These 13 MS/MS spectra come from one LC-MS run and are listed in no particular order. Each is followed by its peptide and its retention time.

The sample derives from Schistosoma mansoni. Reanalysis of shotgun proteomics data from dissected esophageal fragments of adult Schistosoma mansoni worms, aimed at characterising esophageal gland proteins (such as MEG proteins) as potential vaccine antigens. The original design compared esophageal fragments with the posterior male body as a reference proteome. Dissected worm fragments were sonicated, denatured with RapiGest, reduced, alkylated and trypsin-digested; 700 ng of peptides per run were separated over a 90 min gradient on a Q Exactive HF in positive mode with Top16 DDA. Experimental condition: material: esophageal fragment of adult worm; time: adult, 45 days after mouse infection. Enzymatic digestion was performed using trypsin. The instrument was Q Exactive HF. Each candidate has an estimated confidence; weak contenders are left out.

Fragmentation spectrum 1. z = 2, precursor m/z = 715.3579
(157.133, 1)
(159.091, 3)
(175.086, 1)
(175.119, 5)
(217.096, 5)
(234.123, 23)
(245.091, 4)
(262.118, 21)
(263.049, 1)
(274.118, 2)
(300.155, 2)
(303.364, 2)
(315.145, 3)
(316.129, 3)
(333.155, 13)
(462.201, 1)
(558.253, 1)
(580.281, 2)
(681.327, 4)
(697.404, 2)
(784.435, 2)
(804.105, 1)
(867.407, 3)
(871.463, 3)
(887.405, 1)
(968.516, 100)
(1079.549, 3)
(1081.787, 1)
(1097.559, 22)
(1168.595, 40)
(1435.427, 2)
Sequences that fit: {"NFAEPSSFVYLR": "99%"}
Marked peaks: 175.119: y1 | 234.123: a2 | 245.091: b2-17 | 262.118: b2 | 315.145: b3-18 | 316.129: b3-17 | 333.155: b3 | 462.201: b4 | 681.327: int. PSSFVY | 697.404: y5 | 784.435: y6 | 871.463: y7 | 968.516: y8 | 1079.549: y9-18 | 1097.559: y9 | 1168.595: y10
Elution time: 60.7 minutes

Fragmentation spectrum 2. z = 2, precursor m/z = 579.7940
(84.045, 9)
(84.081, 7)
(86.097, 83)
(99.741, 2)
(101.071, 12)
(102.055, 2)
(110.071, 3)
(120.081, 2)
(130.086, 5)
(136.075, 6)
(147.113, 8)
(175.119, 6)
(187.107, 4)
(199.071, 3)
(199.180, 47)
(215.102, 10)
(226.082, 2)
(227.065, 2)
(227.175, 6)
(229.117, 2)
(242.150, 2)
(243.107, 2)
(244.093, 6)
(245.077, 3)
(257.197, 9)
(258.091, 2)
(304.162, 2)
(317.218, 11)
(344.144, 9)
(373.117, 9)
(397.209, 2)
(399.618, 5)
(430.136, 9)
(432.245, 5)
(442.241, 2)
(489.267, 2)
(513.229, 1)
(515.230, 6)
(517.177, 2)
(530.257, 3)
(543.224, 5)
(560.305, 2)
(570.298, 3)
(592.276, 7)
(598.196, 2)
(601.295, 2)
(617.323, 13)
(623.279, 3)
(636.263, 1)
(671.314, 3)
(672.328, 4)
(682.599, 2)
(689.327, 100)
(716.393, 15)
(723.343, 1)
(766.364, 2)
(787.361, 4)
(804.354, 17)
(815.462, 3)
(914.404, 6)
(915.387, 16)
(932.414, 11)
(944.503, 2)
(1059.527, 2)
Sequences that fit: {"LIQDPC(+57.02)DGIK": "99%"}
Marked peaks: 84.045: Imm-Q-17 | 84.081: Imm-K-17 | 86.097: Imm-L/I | 101.071: Imm-Q | 130.086: y1-17 | 147.113: y1 | 199.180: a2 | 227.175: b2 | 242.150: int. IQ | 244.093: int. QD | 258.091: int. PC(+57.02) | 317.218: y3 | 373.117: int. DPC(+57.02) | 430.136: int. PC(+57.02)DG | 432.245: y4 | 543.224: int. PC(+57.02)DGI | 592.276: y5 | 671.314: y6-18 | 689.327: y6 | 804.354: y7 | 914.404: y8-18 | 915.387: y8-17 | 932.414: y8
Elution time: 36.6 minutes

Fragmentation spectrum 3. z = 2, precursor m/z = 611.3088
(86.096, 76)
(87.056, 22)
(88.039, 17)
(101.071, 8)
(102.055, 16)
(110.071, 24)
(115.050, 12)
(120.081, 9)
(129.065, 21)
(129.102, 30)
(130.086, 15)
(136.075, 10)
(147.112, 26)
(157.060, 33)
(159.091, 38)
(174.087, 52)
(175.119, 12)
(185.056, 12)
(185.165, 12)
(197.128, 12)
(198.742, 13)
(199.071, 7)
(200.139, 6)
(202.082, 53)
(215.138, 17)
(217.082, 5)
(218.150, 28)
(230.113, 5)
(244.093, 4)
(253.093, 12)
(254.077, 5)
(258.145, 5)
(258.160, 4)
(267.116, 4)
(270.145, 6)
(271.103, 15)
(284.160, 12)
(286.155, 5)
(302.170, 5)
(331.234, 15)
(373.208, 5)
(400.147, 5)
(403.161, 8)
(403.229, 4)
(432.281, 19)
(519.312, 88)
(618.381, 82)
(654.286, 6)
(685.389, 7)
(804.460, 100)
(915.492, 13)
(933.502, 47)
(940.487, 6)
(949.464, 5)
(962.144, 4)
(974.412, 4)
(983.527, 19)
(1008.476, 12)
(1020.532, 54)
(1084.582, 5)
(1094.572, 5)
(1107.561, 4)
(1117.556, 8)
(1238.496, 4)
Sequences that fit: {"NSSEWVSTLAK": "99%"}
Marked peaks: 86.096: Imm-L/I | 87.056: a1 | 102.055: Imm-E | 129.102: y1-18 | 130.086: y1-17 | 147.112: y1 | 159.091: Imm-W | 174.087: a2 | 185.056: b2-17 | 197.128: int. TL-18 | 199.071: int. SE-18 | 200.139: y2-18 | 202.082: b2 | 215.138: int. TL | 217.082: int. SE | 218.150: y2 | 258.160: int. WV-28 | 271.103: b3-18 | 284.160: int. STL-18 | 286.155: int. WV | 302.170: int. STL | 331.234: y3 | 373.208: int. STLA | 400.147: b4-18 | 403.161: int. SEW | 432.281: y4 | 519.312: y5 | 618.381: y6 | 804.460: y7 | 915.492: y8-18 | 933.502: y8 | 1020.532: y9 | 1107.561: y10
Elution time: 45.3 minutes

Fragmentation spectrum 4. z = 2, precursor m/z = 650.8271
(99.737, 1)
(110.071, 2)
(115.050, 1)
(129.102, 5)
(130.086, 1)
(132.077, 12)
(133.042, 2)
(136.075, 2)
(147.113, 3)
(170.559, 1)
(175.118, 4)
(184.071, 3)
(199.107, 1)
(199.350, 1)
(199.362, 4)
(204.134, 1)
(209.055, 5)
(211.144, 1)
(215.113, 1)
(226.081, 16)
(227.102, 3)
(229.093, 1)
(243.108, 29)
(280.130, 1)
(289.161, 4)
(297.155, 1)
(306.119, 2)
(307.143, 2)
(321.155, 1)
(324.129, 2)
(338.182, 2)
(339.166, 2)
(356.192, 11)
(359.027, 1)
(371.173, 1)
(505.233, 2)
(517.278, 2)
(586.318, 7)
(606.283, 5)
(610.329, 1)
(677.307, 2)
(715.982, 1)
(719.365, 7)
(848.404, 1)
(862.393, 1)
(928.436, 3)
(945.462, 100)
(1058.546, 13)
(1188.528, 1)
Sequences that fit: {"NQLPEITSENR": "99%"}
Marked peaks: 175.118: y1 | 199.107: int. PE-28 | 211.144: int. LP | 215.113: a2 | 226.081: b2-17 | 227.102: int. PE | 243.108: b2 | 289.161: y2 | 338.182: b3-18 | 339.166: b3-17 | 356.192: b3 | 505.233: y4 | 606.283: y5 | 719.365: y6 | 848.404: y7 | 928.436: y8-17 | 945.462: y8 | 1058.546: y9
Elution time: 36.5 minutes

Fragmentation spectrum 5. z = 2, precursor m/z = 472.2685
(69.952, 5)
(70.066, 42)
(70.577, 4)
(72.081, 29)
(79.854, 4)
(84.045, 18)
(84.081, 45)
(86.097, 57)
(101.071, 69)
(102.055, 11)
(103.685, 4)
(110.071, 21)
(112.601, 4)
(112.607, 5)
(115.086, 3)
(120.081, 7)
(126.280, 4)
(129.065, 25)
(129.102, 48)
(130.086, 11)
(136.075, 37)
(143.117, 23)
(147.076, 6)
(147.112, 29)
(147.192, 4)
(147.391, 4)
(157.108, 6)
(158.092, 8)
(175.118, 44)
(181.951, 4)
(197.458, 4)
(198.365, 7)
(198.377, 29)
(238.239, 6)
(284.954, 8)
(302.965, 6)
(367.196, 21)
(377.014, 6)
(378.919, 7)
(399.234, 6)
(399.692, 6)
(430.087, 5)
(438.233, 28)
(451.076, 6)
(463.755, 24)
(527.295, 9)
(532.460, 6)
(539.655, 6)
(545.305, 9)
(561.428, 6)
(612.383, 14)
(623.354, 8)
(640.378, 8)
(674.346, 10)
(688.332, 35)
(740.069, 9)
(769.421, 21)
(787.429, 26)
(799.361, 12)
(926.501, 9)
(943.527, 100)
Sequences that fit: {"RLEQLER": "99%"}
Marked peaks: 84.045: Imm-E-18 | 86.097: Imm-L/I | 101.071: Imm-Q | 102.055: Imm-E | 157.108: y1-18 | 158.092: y1-17 | 175.118: y1 | 399.234: b3 | 463.755: p-17^2+ | 527.295: b4 | 545.305: y4 | 612.383: a5 | 623.354: b5-17 | 640.378: b5 | 674.346: y5 | 769.421: b6 | 787.429: y6 | 943.527: p
Elution time: 23.7 minutes

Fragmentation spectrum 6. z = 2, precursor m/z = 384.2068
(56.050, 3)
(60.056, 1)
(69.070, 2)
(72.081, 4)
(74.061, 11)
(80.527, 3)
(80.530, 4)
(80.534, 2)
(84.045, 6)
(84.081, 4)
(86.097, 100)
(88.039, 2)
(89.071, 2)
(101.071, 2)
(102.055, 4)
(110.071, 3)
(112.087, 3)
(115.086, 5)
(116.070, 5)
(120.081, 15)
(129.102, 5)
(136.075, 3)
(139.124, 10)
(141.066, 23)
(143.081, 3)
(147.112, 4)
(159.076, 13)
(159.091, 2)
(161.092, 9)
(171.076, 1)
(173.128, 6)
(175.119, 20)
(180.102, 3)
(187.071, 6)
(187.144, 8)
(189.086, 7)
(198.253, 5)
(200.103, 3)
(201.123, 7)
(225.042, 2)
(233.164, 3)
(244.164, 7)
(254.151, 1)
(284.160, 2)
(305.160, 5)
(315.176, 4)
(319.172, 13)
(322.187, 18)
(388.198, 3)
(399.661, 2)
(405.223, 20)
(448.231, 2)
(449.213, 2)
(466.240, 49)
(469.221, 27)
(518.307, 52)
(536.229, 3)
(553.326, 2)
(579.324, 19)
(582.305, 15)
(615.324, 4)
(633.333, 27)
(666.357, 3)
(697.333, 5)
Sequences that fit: {"TSIFGSR": "99%"}
Marked peaks: 74.061: a1 | 86.097: Imm-L/I | 112.087: Imm-R-17 | 120.081: Imm-F | 161.092: a2 | 171.076: b2-18 | 173.128: int. SI-28 | 175.119: y1 | 189.086: b2 | 201.123: int. SI | 284.160: b3-18 | 319.172: y3 | 448.231: y4-18 | 449.213: y4-17 | 466.240: y4 | 579.324: y5 | 666.357: y6
Elution time: 34.1 minutes

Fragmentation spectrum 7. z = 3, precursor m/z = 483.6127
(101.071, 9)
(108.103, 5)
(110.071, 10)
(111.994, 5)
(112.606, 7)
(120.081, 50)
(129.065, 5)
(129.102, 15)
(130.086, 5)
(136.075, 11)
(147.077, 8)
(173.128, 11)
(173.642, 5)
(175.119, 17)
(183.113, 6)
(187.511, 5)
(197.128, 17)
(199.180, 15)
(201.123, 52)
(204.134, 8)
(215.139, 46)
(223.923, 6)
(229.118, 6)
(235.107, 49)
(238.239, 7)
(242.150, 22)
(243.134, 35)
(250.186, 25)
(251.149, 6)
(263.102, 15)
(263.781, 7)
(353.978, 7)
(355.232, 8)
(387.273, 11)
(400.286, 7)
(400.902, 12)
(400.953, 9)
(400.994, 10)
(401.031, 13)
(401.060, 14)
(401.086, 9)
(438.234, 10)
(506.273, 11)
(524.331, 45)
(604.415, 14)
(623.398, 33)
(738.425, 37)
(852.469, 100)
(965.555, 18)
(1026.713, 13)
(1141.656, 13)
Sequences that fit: {"GAIEIINDVHLVR": "99%"}
Marked peaks: 101.071: a2 | 110.071: Imm-H | 129.065: b2 | 175.119: y1 | 242.150: b3 | 387.273: y3 | 524.331: y4 | 623.398: y5 | 738.425: y6 | 852.469: y7 | 965.555: y8
Elution time: 58.1 minutes

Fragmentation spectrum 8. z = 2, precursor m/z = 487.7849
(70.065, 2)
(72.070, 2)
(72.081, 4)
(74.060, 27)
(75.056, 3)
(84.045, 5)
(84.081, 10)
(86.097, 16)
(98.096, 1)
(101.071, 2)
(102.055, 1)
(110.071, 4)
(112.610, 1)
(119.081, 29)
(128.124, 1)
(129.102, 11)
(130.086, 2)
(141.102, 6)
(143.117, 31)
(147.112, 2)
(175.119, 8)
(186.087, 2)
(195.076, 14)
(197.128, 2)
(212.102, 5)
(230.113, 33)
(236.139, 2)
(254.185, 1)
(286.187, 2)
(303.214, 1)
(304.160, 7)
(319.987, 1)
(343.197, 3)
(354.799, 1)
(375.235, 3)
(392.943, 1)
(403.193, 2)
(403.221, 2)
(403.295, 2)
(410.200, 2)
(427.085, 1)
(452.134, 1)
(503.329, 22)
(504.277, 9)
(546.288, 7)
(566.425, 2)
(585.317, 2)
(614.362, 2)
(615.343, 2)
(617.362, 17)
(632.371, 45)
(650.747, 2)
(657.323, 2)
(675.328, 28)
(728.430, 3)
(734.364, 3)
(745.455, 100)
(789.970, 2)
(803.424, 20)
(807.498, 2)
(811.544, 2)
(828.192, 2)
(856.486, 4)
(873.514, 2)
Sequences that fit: {"TQLESLRK": "99%"}
Marked peaks: 74.060: a1 | 84.045: Imm-E-18 | 84.081: Imm-K-17 | 86.097: Imm-L/I | 101.071: Imm-Q | 102.055: Imm-E | 129.102: y1-18 | 130.086: y1-17 | 147.112: y1 | 212.102: b2-18 | 230.113: b2 | 286.187: y2-17 | 303.214: y2 | 343.197: b3 | 503.329: y4 | 614.362: y5-18 | 615.343: y5-17 | 632.371: y5 | 728.430: y6-17 | 745.455: y6 | 856.486: y7-17 | 873.514: y7
Elution time: 22.8 minutes

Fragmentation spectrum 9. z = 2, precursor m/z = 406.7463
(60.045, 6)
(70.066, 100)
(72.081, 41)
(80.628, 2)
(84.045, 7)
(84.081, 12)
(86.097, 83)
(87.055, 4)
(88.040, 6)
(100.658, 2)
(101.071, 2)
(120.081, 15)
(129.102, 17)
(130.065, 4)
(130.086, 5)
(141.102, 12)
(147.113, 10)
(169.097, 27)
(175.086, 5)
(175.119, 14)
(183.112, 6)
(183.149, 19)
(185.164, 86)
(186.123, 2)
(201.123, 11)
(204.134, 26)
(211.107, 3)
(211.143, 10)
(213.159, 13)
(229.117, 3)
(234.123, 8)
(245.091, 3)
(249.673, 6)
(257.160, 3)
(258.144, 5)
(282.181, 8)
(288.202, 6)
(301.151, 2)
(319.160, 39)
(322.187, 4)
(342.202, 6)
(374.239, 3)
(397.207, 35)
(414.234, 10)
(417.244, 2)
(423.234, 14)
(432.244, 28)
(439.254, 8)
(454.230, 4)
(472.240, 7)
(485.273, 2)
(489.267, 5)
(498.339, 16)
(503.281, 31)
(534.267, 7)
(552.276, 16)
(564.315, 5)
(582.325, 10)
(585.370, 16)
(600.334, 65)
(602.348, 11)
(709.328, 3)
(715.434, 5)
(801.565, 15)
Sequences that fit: {"PLLDVQK": "85%", "LVEPLNK": "10%"}
The evidence is split between these peptides.
Marked peaks (best match): 70.066: Imm-P | 72.081: Imm-V | 84.045: Imm-Q-17 | 84.081: Imm-K-17 | 86.097: Imm-L/I | 88.040: Imm-D | 101.071: Imm-Q | 129.102: y1-18 | 130.086: y1-17 | 147.113: y1 | 183.149: a2 | 211.143: b2 | 257.160: y2-18 | 258.144: y2-17 | 342.202: int. LLD | 374.239: y3 | 439.254: b4 | 472.240: y4-17 | 489.267: y4 | 602.348: y5 | 715.434: y6
Elution time: 35.8 minutes

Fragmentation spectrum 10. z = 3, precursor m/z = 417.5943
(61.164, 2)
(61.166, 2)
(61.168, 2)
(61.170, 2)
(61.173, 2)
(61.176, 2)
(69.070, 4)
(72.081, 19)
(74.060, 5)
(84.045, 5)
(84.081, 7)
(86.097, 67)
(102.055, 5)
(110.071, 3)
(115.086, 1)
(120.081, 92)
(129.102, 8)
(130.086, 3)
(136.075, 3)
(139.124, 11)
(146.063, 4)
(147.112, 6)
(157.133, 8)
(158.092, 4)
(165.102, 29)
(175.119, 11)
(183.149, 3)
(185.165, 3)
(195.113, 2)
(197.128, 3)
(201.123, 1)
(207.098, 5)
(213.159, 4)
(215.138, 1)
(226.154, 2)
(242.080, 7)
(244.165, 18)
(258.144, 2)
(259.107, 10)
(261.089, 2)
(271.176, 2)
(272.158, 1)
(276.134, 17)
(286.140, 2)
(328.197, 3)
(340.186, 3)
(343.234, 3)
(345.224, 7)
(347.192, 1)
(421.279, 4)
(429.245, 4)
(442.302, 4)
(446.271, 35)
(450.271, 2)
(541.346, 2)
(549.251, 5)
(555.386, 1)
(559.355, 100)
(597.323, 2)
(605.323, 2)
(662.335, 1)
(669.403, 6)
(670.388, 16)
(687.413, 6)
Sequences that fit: {"EKPIEVIVVPK": "99%"}
Marked peaks: 72.081: Imm-V | 74.060: y1^2+ | 84.045: Imm-E-18 | 84.081: Imm-K-17 | 86.097: Imm-L/I | 102.055: a1 | 129.102: y1-18 | 130.086: y1-17 | 147.112: y1 | 226.154: y2-18 | 244.165: y2 | 258.144: b2 | 340.186: b6-17^2+ | 343.234: y3 | 442.302: y4 | 450.271: b4-18 | 555.386: y5 | 597.323: b5
Apparently also in the isolation window: FQITGIR [z=2] - 175.119: y1 | 276.134: b2 | 345.224: y3 | 446.271: y4 | 559.355: y5 | 687.413: y6
Elution time: 43.5 minutes

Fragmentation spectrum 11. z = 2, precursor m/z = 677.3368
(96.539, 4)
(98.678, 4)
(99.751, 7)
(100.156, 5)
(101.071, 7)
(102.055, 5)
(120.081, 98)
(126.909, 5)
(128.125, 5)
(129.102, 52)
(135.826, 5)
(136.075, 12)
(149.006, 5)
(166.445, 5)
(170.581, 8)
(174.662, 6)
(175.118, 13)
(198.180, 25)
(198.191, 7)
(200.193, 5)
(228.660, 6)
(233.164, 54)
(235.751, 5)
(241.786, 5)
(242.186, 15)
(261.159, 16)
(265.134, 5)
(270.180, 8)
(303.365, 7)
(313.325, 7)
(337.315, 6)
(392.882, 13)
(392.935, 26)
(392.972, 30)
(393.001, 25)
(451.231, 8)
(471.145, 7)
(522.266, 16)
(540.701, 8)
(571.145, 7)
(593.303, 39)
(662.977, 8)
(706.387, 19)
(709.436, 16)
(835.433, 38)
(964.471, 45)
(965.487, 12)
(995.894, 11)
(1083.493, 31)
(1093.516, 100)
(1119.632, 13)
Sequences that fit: {"FLEEEIAAFER": "99%"}
Marked peaks: 102.055: Imm-E | 120.081: Imm-F | 175.118: y1 | 233.164: a2 | 261.159: b2 | 451.231: y3 | 522.266: y4 | 593.303: y5 | 706.387: y6 | 835.433: y7 | 964.471: y8 | 1093.516: y9
Elution time: 68.2 minutes

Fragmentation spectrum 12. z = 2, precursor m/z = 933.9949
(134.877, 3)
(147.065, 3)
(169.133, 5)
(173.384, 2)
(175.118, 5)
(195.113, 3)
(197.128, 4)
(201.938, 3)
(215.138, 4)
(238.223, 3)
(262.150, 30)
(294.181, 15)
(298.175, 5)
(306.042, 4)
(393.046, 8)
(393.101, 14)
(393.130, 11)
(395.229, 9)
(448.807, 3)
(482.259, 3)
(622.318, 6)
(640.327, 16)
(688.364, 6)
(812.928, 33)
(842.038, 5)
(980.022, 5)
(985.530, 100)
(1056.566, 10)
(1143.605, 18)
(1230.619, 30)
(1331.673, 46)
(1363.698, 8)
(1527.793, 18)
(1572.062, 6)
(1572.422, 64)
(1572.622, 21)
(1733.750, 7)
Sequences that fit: {"LEPPVTSSAPLSPLTDSR": "99%"}
Marked peaks: 169.133: int. PV-28 | 175.118: y1 | 195.113: int. PP | 197.128: int. PV | 215.138: a2 | 262.150: y2 | 294.181: int. PPV | 298.175: int. PVT | 395.229: int. PPVT | 482.259: int. PPVTS | 688.364: y6 | 812.928: y16^2+ | 985.530: y9 | 1056.566: y10 | 1143.605: y11 | 1230.619: y12 | 1331.673: y13 | 1527.793: y15
Elution time: 56.4 minutes

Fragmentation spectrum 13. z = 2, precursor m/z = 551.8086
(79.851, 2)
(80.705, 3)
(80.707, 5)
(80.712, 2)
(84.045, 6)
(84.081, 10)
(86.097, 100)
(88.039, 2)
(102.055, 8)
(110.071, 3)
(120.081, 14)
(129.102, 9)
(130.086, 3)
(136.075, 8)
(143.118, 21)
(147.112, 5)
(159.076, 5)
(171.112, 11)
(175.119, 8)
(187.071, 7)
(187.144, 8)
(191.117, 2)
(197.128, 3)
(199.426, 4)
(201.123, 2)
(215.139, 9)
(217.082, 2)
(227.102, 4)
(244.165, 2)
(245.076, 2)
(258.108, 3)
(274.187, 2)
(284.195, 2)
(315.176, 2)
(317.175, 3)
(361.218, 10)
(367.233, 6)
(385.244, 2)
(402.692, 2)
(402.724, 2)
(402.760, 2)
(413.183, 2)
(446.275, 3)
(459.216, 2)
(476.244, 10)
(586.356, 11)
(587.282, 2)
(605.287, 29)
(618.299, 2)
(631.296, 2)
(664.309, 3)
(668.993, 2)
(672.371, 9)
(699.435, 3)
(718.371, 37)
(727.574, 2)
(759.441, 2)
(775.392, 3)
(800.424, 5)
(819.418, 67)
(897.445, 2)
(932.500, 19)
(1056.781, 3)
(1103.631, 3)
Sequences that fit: {"GIITIEDVSR": "99%"}
Marked peaks: 84.045: Imm-E-18 | 86.097: Imm-L/I | 88.039: Imm-D | 102.055: Imm-E | 143.118: a2 | 171.112: b2 | 175.119: y1 | 187.144: int. IT-28 | 197.128: int. IT-18 | 215.139: int. IT | 217.082: int. ED-28 | 245.076: int. ED | 284.195: b3 | 361.218: y3 | 367.233: b4-18 | 385.244: b4 | 459.216: y4-17 | 476.244: y4 | 587.282: y5-18 | 605.287: y5 | 718.371: y6 | 819.418: y7 | 932.500: y8
Elution time: 50.2 minutes